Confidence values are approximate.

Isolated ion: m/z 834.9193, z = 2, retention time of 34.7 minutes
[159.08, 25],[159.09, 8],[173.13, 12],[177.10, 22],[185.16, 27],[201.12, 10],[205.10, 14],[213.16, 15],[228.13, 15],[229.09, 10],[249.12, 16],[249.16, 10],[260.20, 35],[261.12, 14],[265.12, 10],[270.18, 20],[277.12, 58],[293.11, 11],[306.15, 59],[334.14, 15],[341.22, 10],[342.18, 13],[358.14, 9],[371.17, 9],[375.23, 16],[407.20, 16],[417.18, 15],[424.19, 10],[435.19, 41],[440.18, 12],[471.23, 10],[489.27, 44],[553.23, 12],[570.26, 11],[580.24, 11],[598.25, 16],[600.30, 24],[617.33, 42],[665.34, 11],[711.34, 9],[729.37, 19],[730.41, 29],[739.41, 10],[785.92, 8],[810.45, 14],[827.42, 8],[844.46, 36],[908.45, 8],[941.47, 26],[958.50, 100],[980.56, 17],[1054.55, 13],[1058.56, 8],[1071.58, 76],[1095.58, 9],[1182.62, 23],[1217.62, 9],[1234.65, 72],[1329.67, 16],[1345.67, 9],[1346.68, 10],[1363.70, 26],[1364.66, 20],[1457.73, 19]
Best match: TGFEYLNNLQNDLK
Confidence in the match: confident
Mods: none; Elemental formula: C74H113N19O25; Mass error: +5.1 ppm; Bonds covered: 11 of 13; Order taken from the database: T1-G2, L13-K14
Peaks accounted for:
- 958.50: y8
- 1071.58: y9
- 1234.65: y10
- 306.15: b3
- 277.12: int FE
- 489.27: y4
- 617.33: y5
- 435.19: b4
- 844.46: y7
- 260.20: y2
- 730.41: y6
- 1363.70: y11
- 941.47: y8-NH3
- 159.08: b2
- 600.30: y5-NH3
- 177.10: int GF-CO
- 249.12: int FE-CO
- 598.25: b5
- 407.20: a4
- 375.23: y3
- 334.14: int GFE
- 417.18: b4-H2O
- 228.13: int LN
- 205.10: int GF
- 1054.55: y9-NH3
- 342.18: int LNN
- 440.18: int FEY
- 293.11: int EY
- 580.24: b5-H2O
- 1346.68: y11-H2O M+1
- 265.12: int EY-CO
- 229.09: int NN
- 358.14: int QND
- 1345.67: y11-H2O
- 1217.62: y10-NH3
- 711.34: b6
- 827.42: y7-NH3

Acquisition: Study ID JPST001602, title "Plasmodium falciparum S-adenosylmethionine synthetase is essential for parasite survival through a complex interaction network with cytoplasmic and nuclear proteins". The study characterises S-adenosylmethionine synthetase (PfSAMS) of Plasmodium falciparum with a conditional knockdown and proximity-dependent biotin identification (BioID). Parasite lines expressing PfSAMS fused to GFP-BirA were biotin-labelled, and biotinylated proteins from schizonts or gametocytes were enriched on streptavidin and compared with controls to define the PfSAMS interaction network. Proteins were digested with trypsin. Peptide fragmentation: HCD.